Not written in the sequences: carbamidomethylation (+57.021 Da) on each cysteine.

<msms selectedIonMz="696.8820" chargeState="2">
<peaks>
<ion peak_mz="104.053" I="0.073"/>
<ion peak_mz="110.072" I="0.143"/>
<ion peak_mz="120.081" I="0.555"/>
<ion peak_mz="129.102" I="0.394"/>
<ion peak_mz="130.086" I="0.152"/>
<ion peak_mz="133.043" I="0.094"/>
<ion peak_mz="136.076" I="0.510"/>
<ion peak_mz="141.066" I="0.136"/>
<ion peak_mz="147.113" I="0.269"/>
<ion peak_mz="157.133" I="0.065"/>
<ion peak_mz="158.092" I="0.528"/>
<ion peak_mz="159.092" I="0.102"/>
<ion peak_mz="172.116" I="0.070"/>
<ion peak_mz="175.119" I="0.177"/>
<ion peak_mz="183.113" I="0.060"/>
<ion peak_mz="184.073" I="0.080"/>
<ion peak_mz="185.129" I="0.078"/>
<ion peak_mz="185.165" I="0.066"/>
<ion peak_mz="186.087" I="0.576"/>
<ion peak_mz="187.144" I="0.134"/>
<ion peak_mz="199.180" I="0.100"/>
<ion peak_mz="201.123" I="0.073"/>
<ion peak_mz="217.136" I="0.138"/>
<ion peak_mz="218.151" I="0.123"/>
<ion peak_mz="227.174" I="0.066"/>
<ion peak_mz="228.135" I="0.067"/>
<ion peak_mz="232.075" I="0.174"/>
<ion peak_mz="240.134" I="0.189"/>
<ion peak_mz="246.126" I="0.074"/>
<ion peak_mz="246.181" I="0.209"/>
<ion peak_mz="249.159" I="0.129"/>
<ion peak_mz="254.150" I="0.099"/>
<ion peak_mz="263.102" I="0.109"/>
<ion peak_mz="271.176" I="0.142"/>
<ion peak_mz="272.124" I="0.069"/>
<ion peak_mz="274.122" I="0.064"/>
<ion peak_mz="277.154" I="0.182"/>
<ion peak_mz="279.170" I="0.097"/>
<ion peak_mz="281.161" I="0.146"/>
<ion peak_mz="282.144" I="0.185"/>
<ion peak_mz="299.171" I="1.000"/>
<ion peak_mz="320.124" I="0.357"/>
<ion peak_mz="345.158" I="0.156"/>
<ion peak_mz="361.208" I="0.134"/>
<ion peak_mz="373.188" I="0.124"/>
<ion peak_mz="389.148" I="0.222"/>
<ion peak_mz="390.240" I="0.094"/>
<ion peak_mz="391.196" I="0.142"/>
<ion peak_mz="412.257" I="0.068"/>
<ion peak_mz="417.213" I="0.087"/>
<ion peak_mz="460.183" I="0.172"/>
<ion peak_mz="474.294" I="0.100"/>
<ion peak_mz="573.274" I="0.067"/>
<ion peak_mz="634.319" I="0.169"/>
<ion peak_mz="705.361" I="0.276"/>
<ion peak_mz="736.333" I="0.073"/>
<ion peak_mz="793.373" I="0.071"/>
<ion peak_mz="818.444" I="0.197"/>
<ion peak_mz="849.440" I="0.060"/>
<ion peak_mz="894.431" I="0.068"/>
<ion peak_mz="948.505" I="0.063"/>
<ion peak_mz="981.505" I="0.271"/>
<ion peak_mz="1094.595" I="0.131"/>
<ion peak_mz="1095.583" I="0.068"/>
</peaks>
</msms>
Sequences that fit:
- NALLYLACIDVK (99%)
Modified residues: only the fixed ones | Molecular formula: C63H105N15O18S | Calculated mass: 1391.7483 Da | Intensity explained: 66% | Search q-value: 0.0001 | Observed mass: 1391.749 Da | Residues the ladder does not order: N1-A2
Peak assignments: 129.10 (y1-H2O), 130.09 (y1-NH3), 133.04 (imm C(cam)), 136.08 (imm Y), 147.11 (y1), 157.13 (internal-AL-CO), 158.09 (a2), 185.13 (internal-AL), 186.09 (b2), 199.18 (internal-LL-CO), 227.17 (internal-LL), 232.08 (internal-AC), 246.13 (internal-CI-CO), 246.18 (y2), 249.16 (internal-LY-CO), 271.18 (a3), 274.12 (internal-CI), 277.15 (internal-LY), 281.16 (b3-H2O), 282.14 (b3-NH3), 299.17 (b3), 345.16 (internal-LAC), 361.21 (y3), 389.15 (internal-CID), 390.24 (internal-LLY), 412.26 (b4), 460.18 (internal-ACID), 474.29 (y4), 634.32 (y5), 705.36 (y6), 818.44 (y7), 981.51 (y8), 1094.60 (y9)

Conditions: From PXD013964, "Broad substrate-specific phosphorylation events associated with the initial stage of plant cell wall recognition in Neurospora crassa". The material is from Neurospora crassa. Experimental condition: strain: FGSC 2489; genotype: wild type; medium: Vogel's salts, pre-grown on 2% sucrose; treatment: glucomannodextrins; dose: 2 mM; time: 2 minute. Enzyme: trypsin. The experiment used Q Exactive as its mass spectrometer.